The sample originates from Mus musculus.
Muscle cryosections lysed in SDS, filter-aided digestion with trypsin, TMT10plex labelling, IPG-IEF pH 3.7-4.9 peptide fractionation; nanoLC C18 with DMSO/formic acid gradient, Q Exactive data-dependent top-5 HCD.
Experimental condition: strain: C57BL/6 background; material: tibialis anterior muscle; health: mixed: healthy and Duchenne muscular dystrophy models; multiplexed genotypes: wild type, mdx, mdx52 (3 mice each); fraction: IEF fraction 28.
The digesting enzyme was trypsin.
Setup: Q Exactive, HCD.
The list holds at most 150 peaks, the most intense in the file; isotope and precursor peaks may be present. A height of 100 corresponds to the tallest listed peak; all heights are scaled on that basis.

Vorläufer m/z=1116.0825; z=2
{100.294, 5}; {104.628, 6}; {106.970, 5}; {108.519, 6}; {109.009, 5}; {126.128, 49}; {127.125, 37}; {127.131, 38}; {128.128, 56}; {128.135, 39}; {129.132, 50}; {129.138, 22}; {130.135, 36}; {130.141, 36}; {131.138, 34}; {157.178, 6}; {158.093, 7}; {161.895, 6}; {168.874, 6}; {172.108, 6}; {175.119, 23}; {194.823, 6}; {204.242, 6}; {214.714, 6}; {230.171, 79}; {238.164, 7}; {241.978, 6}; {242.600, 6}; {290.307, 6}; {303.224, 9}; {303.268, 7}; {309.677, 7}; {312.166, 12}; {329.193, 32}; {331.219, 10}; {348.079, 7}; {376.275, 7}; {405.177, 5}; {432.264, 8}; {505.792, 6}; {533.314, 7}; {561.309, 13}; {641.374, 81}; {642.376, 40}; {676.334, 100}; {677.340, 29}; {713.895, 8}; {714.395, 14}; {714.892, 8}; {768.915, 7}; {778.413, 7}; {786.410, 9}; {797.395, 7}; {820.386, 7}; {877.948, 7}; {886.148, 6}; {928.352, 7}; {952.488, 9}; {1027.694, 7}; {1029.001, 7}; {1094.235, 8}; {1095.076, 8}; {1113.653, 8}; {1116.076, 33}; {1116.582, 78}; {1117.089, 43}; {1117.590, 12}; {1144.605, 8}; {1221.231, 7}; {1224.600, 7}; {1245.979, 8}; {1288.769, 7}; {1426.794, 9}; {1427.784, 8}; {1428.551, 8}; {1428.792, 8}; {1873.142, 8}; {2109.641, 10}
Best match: (+229.16)-TTEDEPSEK(+229.16)DALQPGR
Match confidence: 99%
Other candidates: -
PTMs: a TMT 6/10/11-plex tag on the N-terminus and a TMT 6/10/11-plex tag on K9 | Formula: C88[13C]8H157N23[15N]2O35 | Calculated monoisotopic mass: 2230.1483 Da | Precursor error: +1.0 ppm | Intensity explained: 76% | Bond coverage: 9 of 15
Assignments: 126.128 [tag reporter] | 127.125 [tag reporter] | 127.131 [tag reporter] | 128.128 [tag reporter] | 128.135 [tag reporter] | 129.132 [tag reporter] | 129.138 [tag reporter] | 130.135 [tag reporter] | 130.141 [tag reporter] | 131.138 [tag reporter] | 158.093 [y1-NH3+] | 175.119 [y1+] | 230.171 [cleaved tag] | 303.224 [a1+] | 312.166 [y3-NH3+] | 329.193 [y3+] | 331.219 [b1+] | 432.264 [b2+] | 533.314 [a3+] | 561.309 [b3+] | 641.374 [y6+] | 642.376 [y6+ iso1] | 676.334 [b4+] | 677.340 [b4+ iso1] | 713.895 [y11++] | 778.413 [y12++] | 1113.653 [y8+] | 1116.076 [prec++] | 1116.582 [prec++ iso1] | 1117.089 [prec++ iso2] | 1117.590 [prec++ iso3] | 1426.794 [y11+]